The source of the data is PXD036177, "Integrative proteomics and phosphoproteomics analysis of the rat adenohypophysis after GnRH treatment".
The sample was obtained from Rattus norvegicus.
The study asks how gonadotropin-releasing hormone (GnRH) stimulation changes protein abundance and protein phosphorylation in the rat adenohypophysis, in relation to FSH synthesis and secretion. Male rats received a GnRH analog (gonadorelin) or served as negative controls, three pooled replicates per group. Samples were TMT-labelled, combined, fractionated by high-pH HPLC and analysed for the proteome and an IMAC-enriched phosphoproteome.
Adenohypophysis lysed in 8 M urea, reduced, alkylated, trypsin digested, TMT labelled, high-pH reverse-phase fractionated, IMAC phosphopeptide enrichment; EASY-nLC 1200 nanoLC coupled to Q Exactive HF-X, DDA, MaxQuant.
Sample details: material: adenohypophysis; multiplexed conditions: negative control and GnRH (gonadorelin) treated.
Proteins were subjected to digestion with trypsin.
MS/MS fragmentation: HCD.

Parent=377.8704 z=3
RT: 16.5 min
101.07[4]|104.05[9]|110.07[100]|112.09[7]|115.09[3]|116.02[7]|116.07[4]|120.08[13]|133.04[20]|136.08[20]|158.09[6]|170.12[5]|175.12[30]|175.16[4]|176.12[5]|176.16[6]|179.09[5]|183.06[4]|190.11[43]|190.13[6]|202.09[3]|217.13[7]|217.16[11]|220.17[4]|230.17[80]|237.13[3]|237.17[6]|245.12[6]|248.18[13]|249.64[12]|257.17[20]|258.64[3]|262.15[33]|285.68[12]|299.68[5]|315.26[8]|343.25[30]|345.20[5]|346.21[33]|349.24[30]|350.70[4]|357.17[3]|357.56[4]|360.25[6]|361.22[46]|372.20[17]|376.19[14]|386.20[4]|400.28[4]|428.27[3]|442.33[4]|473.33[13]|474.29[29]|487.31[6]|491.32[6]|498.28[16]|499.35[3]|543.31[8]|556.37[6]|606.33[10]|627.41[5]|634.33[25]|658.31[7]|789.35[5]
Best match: [+229.1629]-IMC[+57.0215]HVSR [99%]
Modified residues: a TMT 6/10/11-plex tag on the N-terminus and carbamidomethylation on C3
Chemical formula: C44[13C]4H83N14[15N]O12S2
Calculated mass: 1130.5892 Da
Bonds covered: 6 of 6
Protein's organism: Rattus norvegicus
Ions assigned: imm M at 104.05, imm H at 110.07, imm R-NH3 at 112.09, imm C(cam) at 133.04, y1-NH3 at 158.09, y1 at 175.12, tag ion at 230.17, internal HV at 237.13, y2-NH3 at 245.12, y4^2 at 249.64, y2 at 262.15, a1 at 315.26, b1 at 343.25, y3 at 361.22, precursor-NH3^3 at 372.20, b4^2 at 386.20, b2 at 474.29, y4 at 498.28, a3 at 606.33, b3 at 634.33, y5 at 658.31, y6 at 789.35